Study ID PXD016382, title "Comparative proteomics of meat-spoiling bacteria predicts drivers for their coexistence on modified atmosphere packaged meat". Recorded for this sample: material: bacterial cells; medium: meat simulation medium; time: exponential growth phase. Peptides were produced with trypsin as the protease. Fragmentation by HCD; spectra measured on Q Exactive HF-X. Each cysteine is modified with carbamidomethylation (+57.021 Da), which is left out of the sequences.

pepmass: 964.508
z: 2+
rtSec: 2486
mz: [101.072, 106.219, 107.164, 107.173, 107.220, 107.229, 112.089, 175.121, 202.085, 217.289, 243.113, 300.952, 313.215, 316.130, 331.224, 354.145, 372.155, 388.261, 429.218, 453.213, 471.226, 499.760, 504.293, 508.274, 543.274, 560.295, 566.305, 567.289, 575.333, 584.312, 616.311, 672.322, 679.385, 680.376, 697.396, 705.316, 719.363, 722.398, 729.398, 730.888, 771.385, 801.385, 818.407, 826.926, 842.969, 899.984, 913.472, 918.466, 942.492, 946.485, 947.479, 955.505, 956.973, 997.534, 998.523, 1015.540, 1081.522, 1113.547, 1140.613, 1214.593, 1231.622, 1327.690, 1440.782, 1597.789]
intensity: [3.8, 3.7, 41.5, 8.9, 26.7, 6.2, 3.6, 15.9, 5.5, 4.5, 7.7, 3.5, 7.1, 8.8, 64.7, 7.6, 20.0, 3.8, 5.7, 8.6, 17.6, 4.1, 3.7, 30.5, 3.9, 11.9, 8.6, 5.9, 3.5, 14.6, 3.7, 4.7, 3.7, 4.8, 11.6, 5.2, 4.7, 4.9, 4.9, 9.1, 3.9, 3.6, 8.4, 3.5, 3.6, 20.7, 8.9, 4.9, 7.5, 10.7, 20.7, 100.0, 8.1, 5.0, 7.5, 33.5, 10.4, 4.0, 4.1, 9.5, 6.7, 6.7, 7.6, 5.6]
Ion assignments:
  175.12 y1
  331.22 y2
  560.30 y4
  1015.54 y8
  508.27 y8^2
  1231.62 y10
  616.31 y10^2
  729.40 y12^2
  842.97 y14^2
  899.98 y15^2
  372.16 b3
  471.23 b4
  584.31 b5
  697.40 b6
  913.47 b8
  1140.61 b10
  1597.79 b14
  313.22 y2-H2O
  543.27 y4-NH3
  771.39 y6-NH3
  997.53 y8-H2O
  998.52 y8-NH3
  499.76 y8-NH3^2
  1113.55 y9-NH3
  1214.59 y10-NH3
  354.15 b3-H2O
  453.21 b4-H2O
  566.31 b5-H2O
  567.29 b5-NH3
  679.39 b6-H2O
  680.38 b6-NH3
  955.51 precursor-H2O^2
  243.11 internal-NQ
  101.07 imm. Q
  112.09 imm. R-NH3
Interpretation: ENQVLITDQVVENDRR (0.99)
Mods: none; Monoisotopic mass: 1926.9759 Da; Explained intensity: 66%; Bond coverage: 11 of 15; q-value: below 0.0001; Protein match: 2,3,4,5-tetrahydropyridine-2,6-dicarboxylate N-acetyltransferase (dapD, A0A2R8A1P9); Species: Carnobacterium divergens; Stretches of unproven order: T7-D8, Q9-V10, V11-E12, N13-D14